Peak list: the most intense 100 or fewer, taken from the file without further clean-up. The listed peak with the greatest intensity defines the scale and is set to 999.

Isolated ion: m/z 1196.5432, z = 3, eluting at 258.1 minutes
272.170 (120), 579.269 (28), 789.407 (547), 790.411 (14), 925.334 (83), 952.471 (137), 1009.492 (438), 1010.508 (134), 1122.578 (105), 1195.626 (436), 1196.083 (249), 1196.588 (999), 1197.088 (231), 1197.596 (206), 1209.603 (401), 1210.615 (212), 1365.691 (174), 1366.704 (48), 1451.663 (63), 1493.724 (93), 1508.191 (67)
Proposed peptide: STDYDDLDVDVASYAVDSYGAGVSLGYPISETSR - 0.60
Fragment ions:
  579.269 y5+
  789.407 y7+
  952.471 y8+
  1009.492 y9+
  1122.578 y10+
  1209.603 y11+
  1365.691 y13+
  925.334 b8+
  790.411 y7+ M+1
  1210.615 y11+ M+1
  1366.704 y13+ M+1

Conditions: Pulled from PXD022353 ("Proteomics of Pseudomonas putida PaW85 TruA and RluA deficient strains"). This one is from Pseudomonas putida KT2440. Recorded for this sample: strain: PaW85 (KT2440 isogenic); material: whole cells; genotype: rluA deletion; medium: M9 glucose + casamino acids; time: mid-log phase. Protease for the digest: trypsin. Instrument: LTQ Orbitrap XL.